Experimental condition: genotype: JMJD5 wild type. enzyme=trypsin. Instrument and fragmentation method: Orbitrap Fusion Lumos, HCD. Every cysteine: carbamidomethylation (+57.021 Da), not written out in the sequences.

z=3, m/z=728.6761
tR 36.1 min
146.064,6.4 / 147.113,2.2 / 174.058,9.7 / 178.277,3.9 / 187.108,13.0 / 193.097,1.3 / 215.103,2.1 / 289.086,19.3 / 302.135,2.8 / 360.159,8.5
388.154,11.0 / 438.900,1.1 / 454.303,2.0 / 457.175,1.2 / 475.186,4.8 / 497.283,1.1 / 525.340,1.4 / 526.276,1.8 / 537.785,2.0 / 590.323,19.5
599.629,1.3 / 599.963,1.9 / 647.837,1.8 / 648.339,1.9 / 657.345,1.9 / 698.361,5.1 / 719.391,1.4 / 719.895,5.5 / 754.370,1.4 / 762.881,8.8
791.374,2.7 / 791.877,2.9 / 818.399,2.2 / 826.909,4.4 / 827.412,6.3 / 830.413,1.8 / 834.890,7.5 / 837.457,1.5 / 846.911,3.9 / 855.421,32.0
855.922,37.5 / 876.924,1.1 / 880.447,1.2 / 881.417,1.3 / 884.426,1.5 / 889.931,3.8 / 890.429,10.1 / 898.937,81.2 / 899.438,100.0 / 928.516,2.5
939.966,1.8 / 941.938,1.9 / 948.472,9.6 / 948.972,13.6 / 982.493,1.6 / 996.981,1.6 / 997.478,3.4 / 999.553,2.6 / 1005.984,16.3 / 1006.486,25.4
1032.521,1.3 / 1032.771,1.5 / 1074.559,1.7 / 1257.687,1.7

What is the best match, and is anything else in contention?
* (ac)-MDVSGQETDWRSTAFRQK (99%)

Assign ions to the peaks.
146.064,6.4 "a1" / 147.113,2.2 "y1" / 174.058,9.7 "b1" / 178.277,3.9 "n/a" / 187.108,13.0 "int(VS)" / 193.097,1.3 "n/a" / 215.103,2.1 "int(DV)" / 289.086,19.3 "b2" / 302.135,2.8 "int(DVS)" / 360.159,8.5 "a3"
388.154,11.0 "b3" / 438.900,1.1 "n/a" / 454.303,2.0 "n/a" / 457.175,1.2 "b4-H2O" / 475.186,4.8 "b4" / 497.283,1.1 "y8^2" / 525.340,1.4 "n/a" / 526.276,1.8 "n/a" / 537.785,2.0 "n/a" / 590.323,19.5 "y9^2"
599.629,1.3 "y15^3" / 599.963,1.9 "y15^3 M+1" / 647.837,1.8 "y10^2" / 648.339,1.9 "y10^2 M+1" / 657.345,1.9 "n/a" / 698.361,5.1 "y11^2" / 719.391,1.4 "n/a" / 719.895,5.5 "n/a" / 754.370,1.4 "y12-NH3^2" / 762.881,8.8 "y12^2"
791.374,2.7 "n/a" / 791.877,2.9 "n/a" / 818.399,2.2 "y13-NH3^2" / 826.909,4.4 "y13^2" / 827.412,6.3 "y13^2 M+1" / 830.413,1.8 "n/a" / 834.890,7.5 "n/a" / 837.457,1.5 "y7" / 846.911,3.9 "y14-NH3^2" / 855.421,32.0 "y14^2"
855.922,37.5 "y14^2 M+1" / 876.924,1.1 "n/a" / 880.447,1.2 "n/a" / 881.417,1.3 "n/a" / 884.426,1.5 "n/a" / 889.931,3.8 "y15-H2O^2" / 890.429,10.1 "y15-NH3^2" / 898.937,81.2 "y15^2" / 899.438,100.0 "y15^2 M+1" / 928.516,2.5 "n/a"
939.966,1.8 "y16-NH3^2" / 941.938,1.9 "n/a" / 948.472,9.6 "y16^2" / 948.972,13.6 "y16^2 M+1" / 982.493,1.6 "n/a" / 996.981,1.6 "y17-H2O^2" / 997.478,3.4 "y17-NH3^2" / 999.553,2.6 "n/a" / 1005.984,16.3 "y17^2" / 1006.486,25.4 "y17^2 M+1"
1032.521,1.3 "n/a" / 1032.771,1.5 "n/a" / 1074.559,1.7 "n/a" / 1257.687,1.7 "n/a"